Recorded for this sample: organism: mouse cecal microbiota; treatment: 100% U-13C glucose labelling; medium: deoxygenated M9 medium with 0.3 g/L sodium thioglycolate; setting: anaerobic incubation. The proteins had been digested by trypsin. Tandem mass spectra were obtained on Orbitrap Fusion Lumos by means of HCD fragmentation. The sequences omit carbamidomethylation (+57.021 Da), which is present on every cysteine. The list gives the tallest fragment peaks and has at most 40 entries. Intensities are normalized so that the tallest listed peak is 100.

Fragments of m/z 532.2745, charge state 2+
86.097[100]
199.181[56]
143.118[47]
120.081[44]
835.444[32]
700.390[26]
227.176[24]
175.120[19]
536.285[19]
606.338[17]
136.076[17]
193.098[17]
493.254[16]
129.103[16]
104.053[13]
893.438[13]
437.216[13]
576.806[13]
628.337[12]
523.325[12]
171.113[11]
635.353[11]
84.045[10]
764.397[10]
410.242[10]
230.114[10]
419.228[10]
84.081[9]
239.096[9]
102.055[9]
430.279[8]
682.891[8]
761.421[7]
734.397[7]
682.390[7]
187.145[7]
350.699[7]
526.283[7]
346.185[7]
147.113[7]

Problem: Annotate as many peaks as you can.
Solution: imm E-H2O (84.045); imm L/I (86.097); imm E (102.055); imm F (120.081); a2 (143.118); b2 (171.113); y1 (175.120); y3 (437.216); y4 (536.285); y5 (635.353); y6 (764.397); y7 (893.438)

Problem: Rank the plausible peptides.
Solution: GIEEVVFDR (0.99)